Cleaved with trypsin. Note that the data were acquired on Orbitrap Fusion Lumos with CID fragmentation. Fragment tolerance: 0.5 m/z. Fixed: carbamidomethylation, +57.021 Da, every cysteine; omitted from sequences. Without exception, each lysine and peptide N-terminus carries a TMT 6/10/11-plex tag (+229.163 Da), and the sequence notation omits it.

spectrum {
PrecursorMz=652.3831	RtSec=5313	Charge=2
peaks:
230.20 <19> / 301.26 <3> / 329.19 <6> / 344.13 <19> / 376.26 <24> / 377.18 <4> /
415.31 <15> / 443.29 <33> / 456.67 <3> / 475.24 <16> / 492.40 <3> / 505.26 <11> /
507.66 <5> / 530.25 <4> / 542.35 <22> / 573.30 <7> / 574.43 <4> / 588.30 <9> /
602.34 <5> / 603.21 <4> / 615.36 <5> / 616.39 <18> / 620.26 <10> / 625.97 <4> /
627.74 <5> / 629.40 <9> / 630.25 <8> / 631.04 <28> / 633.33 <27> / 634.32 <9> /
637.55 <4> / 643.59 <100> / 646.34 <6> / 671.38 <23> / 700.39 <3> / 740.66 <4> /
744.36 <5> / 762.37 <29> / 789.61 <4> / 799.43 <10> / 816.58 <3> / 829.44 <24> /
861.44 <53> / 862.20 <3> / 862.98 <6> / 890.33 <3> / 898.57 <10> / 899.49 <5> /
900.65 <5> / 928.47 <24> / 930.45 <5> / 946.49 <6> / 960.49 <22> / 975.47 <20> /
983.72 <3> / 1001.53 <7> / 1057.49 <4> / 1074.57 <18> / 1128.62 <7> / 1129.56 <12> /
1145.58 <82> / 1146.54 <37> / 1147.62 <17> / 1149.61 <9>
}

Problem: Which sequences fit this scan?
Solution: NVVEQEK - 0.99

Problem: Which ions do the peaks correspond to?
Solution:
b1 344.13
y1 376.26
y1 13C 377.18
a2 415.31
b2 443.29
y2 505.26
b3 542.35
y3-H2O 615.36
y3-NH3 616.39
y3 633.33
y3 13C 634.32
precursor-H2O^2+ 643.59
b4 671.38
y4-H2O 744.36
y4 762.37
b5 799.43
y5 861.44
b6 928.47
y6 960.49